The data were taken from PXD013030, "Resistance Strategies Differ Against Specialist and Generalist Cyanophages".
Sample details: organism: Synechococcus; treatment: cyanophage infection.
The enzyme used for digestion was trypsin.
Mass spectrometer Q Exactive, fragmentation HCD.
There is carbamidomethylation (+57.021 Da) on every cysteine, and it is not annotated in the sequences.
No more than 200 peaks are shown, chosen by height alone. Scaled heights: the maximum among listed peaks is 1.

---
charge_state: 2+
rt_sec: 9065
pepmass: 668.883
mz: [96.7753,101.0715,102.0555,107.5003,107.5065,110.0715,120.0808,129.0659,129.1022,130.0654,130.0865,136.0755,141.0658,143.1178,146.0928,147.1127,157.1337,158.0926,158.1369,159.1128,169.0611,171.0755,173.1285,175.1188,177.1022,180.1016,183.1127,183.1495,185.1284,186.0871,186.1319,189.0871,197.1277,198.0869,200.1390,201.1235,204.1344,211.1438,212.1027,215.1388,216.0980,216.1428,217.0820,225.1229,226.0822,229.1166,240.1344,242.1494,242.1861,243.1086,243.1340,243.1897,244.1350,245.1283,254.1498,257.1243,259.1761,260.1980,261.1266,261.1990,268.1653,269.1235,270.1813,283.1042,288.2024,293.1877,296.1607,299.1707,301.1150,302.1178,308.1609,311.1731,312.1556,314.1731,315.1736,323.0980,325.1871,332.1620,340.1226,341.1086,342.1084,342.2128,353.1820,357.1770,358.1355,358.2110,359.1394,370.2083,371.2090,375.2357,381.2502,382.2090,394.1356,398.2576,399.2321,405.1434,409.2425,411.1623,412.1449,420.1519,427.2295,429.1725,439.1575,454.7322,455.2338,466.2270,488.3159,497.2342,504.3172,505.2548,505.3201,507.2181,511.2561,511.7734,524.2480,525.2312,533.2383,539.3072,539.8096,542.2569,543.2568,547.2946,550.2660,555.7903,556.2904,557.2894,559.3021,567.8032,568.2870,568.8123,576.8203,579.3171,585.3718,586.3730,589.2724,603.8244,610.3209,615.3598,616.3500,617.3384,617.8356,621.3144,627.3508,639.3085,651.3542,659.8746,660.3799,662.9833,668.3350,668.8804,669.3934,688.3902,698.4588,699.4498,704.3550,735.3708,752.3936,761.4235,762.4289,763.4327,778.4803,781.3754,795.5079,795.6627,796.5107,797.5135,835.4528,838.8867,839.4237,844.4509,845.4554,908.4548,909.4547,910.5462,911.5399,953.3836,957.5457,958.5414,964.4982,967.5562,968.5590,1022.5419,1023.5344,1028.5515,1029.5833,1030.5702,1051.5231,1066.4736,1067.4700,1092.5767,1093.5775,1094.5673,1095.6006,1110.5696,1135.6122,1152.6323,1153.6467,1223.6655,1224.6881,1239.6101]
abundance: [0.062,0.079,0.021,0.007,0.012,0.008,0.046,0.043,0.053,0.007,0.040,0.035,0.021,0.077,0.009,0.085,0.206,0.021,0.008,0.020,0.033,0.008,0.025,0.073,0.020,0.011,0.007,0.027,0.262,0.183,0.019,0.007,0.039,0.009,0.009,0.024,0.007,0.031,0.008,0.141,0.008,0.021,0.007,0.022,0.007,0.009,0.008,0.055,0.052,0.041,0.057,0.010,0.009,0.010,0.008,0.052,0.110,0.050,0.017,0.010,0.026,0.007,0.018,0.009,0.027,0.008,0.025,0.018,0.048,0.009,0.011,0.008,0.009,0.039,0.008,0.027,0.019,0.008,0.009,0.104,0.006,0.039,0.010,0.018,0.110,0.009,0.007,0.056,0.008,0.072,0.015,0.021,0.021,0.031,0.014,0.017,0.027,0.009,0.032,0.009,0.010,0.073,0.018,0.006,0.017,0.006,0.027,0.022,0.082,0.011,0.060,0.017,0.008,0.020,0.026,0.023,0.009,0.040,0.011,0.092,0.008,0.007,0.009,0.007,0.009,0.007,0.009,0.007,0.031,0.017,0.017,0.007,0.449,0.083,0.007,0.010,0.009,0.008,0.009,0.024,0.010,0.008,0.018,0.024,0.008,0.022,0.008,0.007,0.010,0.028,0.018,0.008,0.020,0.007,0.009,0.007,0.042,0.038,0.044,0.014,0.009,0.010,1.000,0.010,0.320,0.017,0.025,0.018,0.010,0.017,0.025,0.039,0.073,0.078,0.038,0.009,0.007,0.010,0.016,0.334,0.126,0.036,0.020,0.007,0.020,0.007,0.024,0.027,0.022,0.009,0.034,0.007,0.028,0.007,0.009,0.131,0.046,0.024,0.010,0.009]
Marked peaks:
| m/z | ion |
|---|---|
| 795.5079 | y7 |
| 585.3718 | y5 |
| 967.5562 | y9 |
| 796.5107 | y7 M+1 |
| 185.1284 | b2 |
| 157.1337 | a2 |
| 186.0871 | int GQ |
| 1152.6323 | y11 |
| 968.5590 | y9 M+1 |
| 358.1355 | int GQGD |
| 542.2569 | b6 |
| 586.3730 | y5 M+1 |
| 101.0715 | imm Q |
| 175.1188 | y1 |
| 375.2357 | y3 |
| 370.2083 | b4 |
| 242.1494 | b3 |
| 257.1243 | int AGQ |
| 301.1150 | int QGD |
| 129.0659 | int AG |
| 752.3936 | b8 |
| 243.1086 | int GQG |
| 539.3072 | y10-H2O++ |
| 342.2128 | a4 |
| 211.1438 | int PL |
| 398.2576 | y7++ |
| 668.8804 | parent++ |
| 183.1495 | int PL-CO |
| 288.2024 | y2 |
| 488.3159 | y4 |
| 524.2480 | b6-H2O |
| 173.1285 | int LS-CO |
| 639.3085 | b7 |
| 1223.6655 | y12 |
| 201.1235 | int LS |
| 525.2312 | b6-NH3 |
| 659.8746 | parent-H2O++ |
| 158.0926 | y1-NH3 |
| 698.4588 | y6 |
| 186.1319 | b2 M+1 |
| 797.5135 | y7 M+2 |
| 576.8203 | y11++ |
| 399.2321 | a5 |
| 539.8096 | y10-H2O++ M+1 |
| 353.1820 | b4-NH3 |
| 603.8244 | y12-NH3++ |
| 427.2295 | b5 |
| 302.1178 | int QGD M+1 |
| 1135.6122 | y11-NH3 |
| 358.2110 | y3-NH3 |
| 778.4803 | y7-NH3 |
| 660.3799 | parent-H2O++ M+1 |
| 158.1369 | a2 M+1 |
| 543.2568 | b6 M+1 |
| 371.2090 | b4 M+1 |
| 735.3708 | b8-NH3 |
| 183.1127 | int LS-H2O |
| 359.1394 | int GQGD M+1 |
What it could be:
1) LAGQGDPLPLSLR: 0.99
Elemental formula: C59H101N17O18 | Calculated mass: 1335.7510 Da | Matched intensity: 59% | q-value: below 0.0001 | Observed mass: 1335.751 Da | Order not shown by the fragments: none
Probable second peptide in the scan: ELALM[Oxidation]EQPFIK, 2+, precursor 667.86. Ions: y1 147.1127, b2 243.1340, y2 260.1980, b3 314.1731, y4 504.3172, y6 761.4235, y7 908.4548, y9 1092.5767